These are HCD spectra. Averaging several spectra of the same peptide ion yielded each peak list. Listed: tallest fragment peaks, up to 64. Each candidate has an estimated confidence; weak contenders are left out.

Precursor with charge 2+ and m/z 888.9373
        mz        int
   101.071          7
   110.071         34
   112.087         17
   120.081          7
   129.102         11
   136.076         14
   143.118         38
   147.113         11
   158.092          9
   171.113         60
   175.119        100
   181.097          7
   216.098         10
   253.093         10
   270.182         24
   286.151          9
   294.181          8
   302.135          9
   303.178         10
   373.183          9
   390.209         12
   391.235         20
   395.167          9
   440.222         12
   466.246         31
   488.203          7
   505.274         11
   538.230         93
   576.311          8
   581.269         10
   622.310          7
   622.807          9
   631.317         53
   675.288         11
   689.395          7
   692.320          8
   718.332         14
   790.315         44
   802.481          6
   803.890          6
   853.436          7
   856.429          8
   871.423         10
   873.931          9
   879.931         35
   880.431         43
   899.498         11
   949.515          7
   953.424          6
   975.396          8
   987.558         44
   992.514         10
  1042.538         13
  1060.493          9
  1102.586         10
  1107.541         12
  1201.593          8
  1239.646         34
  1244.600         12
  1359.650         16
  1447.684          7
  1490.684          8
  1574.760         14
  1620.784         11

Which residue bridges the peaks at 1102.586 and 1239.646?
Subtraction gives 137.060, which matches the residue mass of histidine (H) (137.059).

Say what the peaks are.
ion	m/z
y1 +R	175.119
y2 +Q	303.178
y3 +S	390.209
y5 +SV	576.311
y6 +I	689.395
y7 +I	802.481
y9 +AN	987.558
y10 +D	1102.586
y11 +H	1239.646
y14^2+ +VMD(na)	803.890
b2 +AV	171.113
b3 +V	270.182
b5 +MD(na)	538.230
b6 +H	675.288
b7 +D	790.315
b9 +AN	975.396
b9^2+	488.203
y1-NH3	158.092
y2-NH3	286.151
y3-NH3	373.183
y8-NH3	899.498
a2	143.118
p-H2O^2+	879.931
p-NH3^2+	880.431
int. SQ	216.098
int. HD	253.093
immonium Q	101.071
immonium H	110.071
immonium R-NH3	112.087

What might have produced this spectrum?
AVVMDHDANIISVSQR + a sodium ion in place of a proton (+21.982 Da) (site open)
Probability correct: 99%

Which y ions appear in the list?
y1, y2, y3, y5, y6, y7, y9, y10, y11 and y14.

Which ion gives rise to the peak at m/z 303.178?
mz=303.178; ion=y2; description=the last 2 residues (QR), charge 1+